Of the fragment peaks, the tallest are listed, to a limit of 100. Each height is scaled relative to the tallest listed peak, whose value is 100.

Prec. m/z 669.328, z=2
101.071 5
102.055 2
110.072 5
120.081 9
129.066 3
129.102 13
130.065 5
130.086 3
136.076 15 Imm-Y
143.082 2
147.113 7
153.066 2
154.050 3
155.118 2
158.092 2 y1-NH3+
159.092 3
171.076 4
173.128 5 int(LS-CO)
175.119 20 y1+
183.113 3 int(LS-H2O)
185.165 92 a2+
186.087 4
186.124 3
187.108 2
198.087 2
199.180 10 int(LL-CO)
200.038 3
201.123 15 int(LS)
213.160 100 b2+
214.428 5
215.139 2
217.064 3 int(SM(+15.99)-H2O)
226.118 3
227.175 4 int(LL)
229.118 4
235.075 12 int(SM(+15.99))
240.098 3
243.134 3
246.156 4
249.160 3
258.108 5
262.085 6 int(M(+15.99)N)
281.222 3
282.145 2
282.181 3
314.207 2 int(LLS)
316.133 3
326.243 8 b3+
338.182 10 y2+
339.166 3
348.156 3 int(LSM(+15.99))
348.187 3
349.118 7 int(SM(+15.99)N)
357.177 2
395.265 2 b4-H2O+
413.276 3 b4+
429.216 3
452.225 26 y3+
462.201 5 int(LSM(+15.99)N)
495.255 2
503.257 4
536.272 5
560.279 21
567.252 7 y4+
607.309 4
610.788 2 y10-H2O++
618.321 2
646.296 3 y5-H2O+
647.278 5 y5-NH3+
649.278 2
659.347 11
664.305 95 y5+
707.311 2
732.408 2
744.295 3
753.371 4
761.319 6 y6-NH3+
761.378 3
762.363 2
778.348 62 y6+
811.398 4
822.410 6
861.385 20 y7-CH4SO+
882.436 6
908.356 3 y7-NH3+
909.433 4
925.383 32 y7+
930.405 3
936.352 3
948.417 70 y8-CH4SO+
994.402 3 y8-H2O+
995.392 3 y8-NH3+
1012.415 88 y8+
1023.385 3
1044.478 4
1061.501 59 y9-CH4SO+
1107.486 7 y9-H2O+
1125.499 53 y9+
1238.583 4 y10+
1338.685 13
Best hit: VLLSM(+15.99)NPDNYR
Posterior probability: 99%
Calculated monoisotopic mass: 1336.6445 Da
Intensity explained: 78%
Bond coverage: 10 of 10
Precursor neutral mass: 1336.641 Da
Order not fixed by the main ion series: none

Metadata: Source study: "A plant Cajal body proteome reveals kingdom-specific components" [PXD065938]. The sample was taken from Nicotiana benthamiana. The sample: material: leaf; extract: streptavidin-enriched biotinylated proteins; treatment: biotin labelling; method: Q Exactive HF, top7; pooled peak list. Digestion enzyme: trypsin. These are deconvoluted peaks, so an ion of higher charge, the precursor included, can appear at its 1+ m/z.